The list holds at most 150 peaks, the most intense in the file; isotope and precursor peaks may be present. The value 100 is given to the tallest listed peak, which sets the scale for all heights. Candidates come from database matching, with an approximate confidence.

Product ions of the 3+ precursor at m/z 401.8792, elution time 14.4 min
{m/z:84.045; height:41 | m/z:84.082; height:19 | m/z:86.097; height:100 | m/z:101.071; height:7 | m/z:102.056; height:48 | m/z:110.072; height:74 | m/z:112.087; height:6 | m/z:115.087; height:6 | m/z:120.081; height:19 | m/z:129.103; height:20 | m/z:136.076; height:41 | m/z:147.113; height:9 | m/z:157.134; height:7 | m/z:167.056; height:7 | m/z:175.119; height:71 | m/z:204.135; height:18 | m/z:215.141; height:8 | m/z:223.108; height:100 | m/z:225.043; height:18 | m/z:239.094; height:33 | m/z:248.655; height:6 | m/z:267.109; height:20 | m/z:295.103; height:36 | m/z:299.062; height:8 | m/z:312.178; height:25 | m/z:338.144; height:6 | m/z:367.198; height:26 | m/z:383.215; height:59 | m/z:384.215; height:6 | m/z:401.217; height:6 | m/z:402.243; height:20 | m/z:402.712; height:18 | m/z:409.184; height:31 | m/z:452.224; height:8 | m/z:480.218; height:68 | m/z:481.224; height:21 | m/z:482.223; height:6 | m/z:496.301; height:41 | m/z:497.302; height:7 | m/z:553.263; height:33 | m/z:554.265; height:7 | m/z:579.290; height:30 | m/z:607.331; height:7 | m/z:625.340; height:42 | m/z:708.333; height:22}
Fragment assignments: 175.119: y1 +R, 312.178: y2 +H, 383.215: y3 +A, 496.301: y4 +I, 248.655: y4^2, 625.340: y5 +E, 267.109: b2 +HE, 338.144: b3 +A, 409.184: b4 +A, 480.218: b5 +A, 579.290: b6 +V, 708.333: b7 +E, 607.331: y5-18, 452.224: a5, 84.045: Imm-E-18, 86.097: Imm-L/I, 102.056: Imm-E, 110.072: Imm-H, 112.087: Imm-R-17, 384.215: y3 M+1, 481.224: b5 M+1, 482.223: b5 M+2, 497.302: y4 M+1
Top candidate: HEAAAVEIAHR
Est. probability: 0.99
Mods: none
Elemental formula: C51H82N18O16
Monoisotopic mass: 1202.6156 Da
Share of listed intensity explained: 62%
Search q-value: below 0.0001
Protein: Phosphonate metabolism protein PhnM (Pden_4421, A1BAE1)
Organism: Paracoccus denitrificans
Residues the ladder does not order: H1-E2

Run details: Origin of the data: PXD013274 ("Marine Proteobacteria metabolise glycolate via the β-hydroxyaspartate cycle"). Sample organism: Paracoccus denitrificans PD1222. Sample conditions: strain: PD1222; material: cells; time: mid-exponential phase; extract: SDS lysate, tryptic peptides (SP3). The peptides come from proteins digested with trypsin. The data come from Q Exactive.